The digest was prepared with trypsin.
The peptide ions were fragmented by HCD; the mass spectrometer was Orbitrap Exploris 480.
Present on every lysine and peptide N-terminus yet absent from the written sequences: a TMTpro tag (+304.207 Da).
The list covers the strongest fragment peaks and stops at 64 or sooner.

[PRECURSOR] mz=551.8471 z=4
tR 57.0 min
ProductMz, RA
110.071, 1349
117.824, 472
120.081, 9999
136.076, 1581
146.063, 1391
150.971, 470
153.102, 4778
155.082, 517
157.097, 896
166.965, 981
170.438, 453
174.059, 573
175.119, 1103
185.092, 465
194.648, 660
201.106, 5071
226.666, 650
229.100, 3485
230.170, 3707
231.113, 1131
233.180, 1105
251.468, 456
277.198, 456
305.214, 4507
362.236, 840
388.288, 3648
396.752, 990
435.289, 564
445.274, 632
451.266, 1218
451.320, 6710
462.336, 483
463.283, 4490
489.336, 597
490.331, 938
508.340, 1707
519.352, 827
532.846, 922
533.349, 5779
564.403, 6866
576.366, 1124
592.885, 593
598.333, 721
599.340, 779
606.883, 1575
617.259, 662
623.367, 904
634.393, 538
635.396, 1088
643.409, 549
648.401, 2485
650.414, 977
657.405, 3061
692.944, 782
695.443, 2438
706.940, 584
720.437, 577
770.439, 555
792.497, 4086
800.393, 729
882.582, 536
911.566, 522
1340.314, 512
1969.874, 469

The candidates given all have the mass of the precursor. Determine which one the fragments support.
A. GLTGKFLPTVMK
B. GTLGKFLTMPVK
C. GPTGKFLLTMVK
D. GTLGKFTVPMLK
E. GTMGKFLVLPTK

Answer: D

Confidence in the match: 0.99
Peak assignments: 120.08 immonium F, 201.11 int(PM-CO), 229.10 int(PM), 305.21 tag ion, 362.24 b1, 396.75 y4++, 435.29 a2, 445.27 b2-H2O, 451.32 y1, 462.34 int(GK-CO), 463.28 b2, 490.33 int(GK), 533.35 b5++, 564.40 y2, 576.37 b3, 606.88 b6++, 648.40 b7-H2O++, 657.41 b7++, 695.44 y3, 706.94 b8++, 792.50 y4